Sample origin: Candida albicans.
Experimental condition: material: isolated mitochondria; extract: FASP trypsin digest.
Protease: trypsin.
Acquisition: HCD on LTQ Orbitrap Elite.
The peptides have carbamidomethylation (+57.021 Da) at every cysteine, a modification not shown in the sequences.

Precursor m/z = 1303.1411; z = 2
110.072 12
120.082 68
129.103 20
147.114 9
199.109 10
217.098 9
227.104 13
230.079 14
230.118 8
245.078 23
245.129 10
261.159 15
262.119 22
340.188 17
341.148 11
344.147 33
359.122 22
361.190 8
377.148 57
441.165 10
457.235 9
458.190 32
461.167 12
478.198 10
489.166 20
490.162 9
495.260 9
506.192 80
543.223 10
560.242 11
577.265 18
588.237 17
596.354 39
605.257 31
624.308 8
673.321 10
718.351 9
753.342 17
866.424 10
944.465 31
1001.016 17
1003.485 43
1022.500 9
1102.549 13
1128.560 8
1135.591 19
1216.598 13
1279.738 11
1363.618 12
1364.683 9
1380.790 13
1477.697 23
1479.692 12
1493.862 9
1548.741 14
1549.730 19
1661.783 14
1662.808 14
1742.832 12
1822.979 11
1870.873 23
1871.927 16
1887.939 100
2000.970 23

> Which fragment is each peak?
147.11 y1 | 261.16 y2 | 495.26 y4 | 624.31 y5 | 753.34 y6 | 866.42 y7 | 1003.49 y8 | 1102.55 y9 | 1216.60 y10 | 1477.70 y12 | 1548.74 y13 | 1887.94 y16 | 944.47 y16^2+ | 2000.97 y17 | 1001.02 y17^2+ | 262.12 b2 | 377.15 b3 | 506.19 b4 | 605.26 b5 | 718.35 b6 | 1128.56 b10 | 129.10 y1-H2O | 673.32 y11-H2O^2+ | 1870.87 y16-NH3 | 489.17 b4-NH3 | 588.24 b5-NH3 | 577.27 a5 | 199.11 int. PE-CO | 227.10 int. PE | 230.08 int. ND | 245.08 int. DE | 340.19 int. LPE | 344.15 int. DEV | 359.12 int. NDE | 361.19 int. FNV | 458.19 int. NDEV | 110.07 imm(H) | 120.08 imm(F)

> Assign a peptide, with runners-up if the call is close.
1. FNDEVLPELANFNVHLEESFNK (prob. 99%)

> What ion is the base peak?
The ion at m/z 1887.939 is y16, corresponding to the last 16 residues (PELANFNVHLEESFNK), charge 1+.

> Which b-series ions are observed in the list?
b2, b3, b4, b5, b6 and b10.